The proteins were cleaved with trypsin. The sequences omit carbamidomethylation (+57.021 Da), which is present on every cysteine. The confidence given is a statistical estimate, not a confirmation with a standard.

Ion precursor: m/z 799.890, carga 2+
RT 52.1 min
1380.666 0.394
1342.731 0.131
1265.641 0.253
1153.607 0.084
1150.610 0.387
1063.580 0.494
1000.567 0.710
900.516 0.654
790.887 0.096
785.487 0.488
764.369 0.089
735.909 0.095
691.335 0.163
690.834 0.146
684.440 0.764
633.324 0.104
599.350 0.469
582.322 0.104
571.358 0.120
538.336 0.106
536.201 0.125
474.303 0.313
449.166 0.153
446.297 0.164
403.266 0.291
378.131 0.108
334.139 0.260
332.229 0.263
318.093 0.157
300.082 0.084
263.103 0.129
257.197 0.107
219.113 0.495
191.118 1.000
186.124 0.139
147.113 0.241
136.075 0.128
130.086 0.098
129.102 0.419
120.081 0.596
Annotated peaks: 147.113 y1, 332.229 y3, 403.266 y4, 474.303 y5, 684.440 y7, 785.487 y8, 900.516 y9, 1063.580 y10, 1150.610 y11, 1265.641 y12, 633.324 y12(2+), 1380.666 y13, 690.834 y13(2+), 764.369 y14(2+), 219.113 b2, 334.139 b3, 449.166 b4, 536.201 b5, 129.102 y1-18, 130.086 y1-17, 257.197 y2-18, 191.118 a2, 790.887 precursor-18(2+), 186.124 int GK, 263.103 int FD, 300.082 int DDS-18, 318.093 int DDS, 378.131 int FDD, 538.336 int PIAAGK, 120.081 immonium F, 136.075 immonium Y, 691.335 y13(2+) M+1
First choice: AFDDSYDTPIAAGKK (very high)
PTMs: none
Formula: C71H107N17O25
Calculated monoisotopic mass: 1597.7624 Da
Share of listed intensity explained: 83%
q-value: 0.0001
Observed mass: 1597.765 Da